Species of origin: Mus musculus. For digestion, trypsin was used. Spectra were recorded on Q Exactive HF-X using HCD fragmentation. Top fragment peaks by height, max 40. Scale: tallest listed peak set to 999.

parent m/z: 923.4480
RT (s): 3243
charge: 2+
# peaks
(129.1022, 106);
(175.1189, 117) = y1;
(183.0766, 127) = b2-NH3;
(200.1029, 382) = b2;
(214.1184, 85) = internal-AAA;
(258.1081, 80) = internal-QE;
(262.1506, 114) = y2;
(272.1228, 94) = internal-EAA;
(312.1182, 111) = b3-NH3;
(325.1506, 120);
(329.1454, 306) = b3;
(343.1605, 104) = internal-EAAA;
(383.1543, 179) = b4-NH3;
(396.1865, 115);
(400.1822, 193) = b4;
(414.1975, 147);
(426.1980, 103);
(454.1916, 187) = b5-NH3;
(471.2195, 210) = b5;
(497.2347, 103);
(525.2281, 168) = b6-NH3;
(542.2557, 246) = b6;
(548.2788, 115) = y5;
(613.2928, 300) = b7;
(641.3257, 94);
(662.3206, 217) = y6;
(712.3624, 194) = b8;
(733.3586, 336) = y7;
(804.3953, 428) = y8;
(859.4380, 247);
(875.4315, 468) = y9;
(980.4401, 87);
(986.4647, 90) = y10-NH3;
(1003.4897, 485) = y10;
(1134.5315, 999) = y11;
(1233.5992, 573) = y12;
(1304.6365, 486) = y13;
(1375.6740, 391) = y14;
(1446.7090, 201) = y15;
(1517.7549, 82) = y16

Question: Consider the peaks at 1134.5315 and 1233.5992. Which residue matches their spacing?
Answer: It works out to 99.0677, which fits valine (V) (residue mass 99.0684).

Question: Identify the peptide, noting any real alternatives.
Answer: AQEAAAAVMQAAANSAQSR, 0.99